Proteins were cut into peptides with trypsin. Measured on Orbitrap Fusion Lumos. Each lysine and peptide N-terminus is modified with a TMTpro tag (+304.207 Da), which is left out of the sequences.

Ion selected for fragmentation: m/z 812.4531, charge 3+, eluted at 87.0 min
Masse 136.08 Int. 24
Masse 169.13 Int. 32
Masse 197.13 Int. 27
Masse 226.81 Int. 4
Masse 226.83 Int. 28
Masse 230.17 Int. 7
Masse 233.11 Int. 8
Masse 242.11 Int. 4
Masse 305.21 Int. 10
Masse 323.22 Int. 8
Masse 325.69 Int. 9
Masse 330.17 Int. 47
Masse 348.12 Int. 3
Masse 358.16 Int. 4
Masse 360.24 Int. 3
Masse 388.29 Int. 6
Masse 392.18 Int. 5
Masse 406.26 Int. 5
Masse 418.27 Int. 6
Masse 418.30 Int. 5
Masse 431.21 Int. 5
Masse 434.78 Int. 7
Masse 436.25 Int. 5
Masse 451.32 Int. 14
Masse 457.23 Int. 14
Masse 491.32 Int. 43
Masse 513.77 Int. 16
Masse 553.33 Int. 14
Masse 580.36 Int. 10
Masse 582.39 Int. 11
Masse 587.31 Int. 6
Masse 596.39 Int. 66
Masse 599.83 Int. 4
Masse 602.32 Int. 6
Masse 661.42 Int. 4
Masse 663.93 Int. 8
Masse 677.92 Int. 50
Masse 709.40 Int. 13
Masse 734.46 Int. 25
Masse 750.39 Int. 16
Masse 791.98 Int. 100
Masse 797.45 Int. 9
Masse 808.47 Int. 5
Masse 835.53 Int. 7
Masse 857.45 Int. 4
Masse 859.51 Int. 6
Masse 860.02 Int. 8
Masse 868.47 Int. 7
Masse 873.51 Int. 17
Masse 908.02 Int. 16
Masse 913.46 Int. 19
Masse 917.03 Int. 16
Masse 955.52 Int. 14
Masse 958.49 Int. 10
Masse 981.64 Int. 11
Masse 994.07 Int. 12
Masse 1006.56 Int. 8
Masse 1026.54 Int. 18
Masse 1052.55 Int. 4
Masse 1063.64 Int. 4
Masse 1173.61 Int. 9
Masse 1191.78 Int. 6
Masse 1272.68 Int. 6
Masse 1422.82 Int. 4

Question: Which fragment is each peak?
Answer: {"Y immonium": 136.08, "PV-CO internal": 169.13, "PV internal": 197.13, "y2": 233.11, "whole tag": 305.21, "y3": 330.17, "YLD internal": 392.18, "y4": 431.21, "b2++": 434.78, "b1": 436.25, "b3++": 491.32, "b5++": 596.39, "PIYLD internal": 602.32, "b6++": 677.92, "b7++": 734.46, "b8++": 791.98, "b9++": 873.51, "b10-H2O++": 908.02, "b10++": 917.03, "b3": 981.64, "b12-H2O++": 994.07, "b5": 1191.78}

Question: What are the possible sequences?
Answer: MKLPIYLDYSATTPVD [99%]

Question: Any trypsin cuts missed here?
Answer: The missed-cleavage count is 1, with no cut after K2.

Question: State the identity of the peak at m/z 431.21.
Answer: The ion at m/z 431.21 is y4, corresponding to the last 4 residues (TPVD), charge 1+.